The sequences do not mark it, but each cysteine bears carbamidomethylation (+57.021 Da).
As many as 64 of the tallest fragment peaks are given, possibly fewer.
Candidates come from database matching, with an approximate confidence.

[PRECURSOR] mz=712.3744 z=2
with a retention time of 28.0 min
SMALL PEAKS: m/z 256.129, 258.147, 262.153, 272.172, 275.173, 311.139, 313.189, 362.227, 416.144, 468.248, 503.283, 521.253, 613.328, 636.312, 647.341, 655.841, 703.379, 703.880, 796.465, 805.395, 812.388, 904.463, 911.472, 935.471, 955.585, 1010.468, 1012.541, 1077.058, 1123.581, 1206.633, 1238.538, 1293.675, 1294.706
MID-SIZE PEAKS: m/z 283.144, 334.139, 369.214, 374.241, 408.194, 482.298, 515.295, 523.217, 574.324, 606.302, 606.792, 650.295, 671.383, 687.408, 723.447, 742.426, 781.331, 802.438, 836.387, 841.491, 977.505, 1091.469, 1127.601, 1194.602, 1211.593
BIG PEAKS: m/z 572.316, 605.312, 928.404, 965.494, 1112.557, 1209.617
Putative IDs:
#1 LTPFYDLAEVQK: 99%
Monoisotopic mass: 1422.7395 Da | Precursor error: -3.7 ppm | Share of listed intensity explained: 38% | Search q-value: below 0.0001 | Observed mass: 1422.734 Da | Residues the ladder does not order: Q11-K12
Peak annotations: 605.312 y10++ | 965.494 y8+ | 1209.617 y10+ | 1112.557 y9+ | 802.438 y7+ | 687.408 y6+ | 574.324 y5+ | 523.217 internal PFYD | 374.241 y3+ | 408.194 internal PFY | 275.173 y2+ | 258.147 y2-NH3+ | 503.283 y4+ | 703.880 precursor-H2O++ isotope | 655.841 y11++ | 703.379 precursor-H2O++

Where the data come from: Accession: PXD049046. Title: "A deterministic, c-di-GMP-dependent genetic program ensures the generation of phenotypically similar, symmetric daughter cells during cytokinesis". Organism(s): Myxococcus xanthus. Recorded for this sample: material: cells; treatment: biotin 100 µM and cephalexin 35 µg/ml; time: 4 h; medium: 1% CTT liquid medium; extract: streptavidin enrichment of biotinylated proteins, on-bead tryptic digest. Protease for the digest: trypsin. Spectra were recorded on Orbitrap Exploris 480 using HCD fragmentation.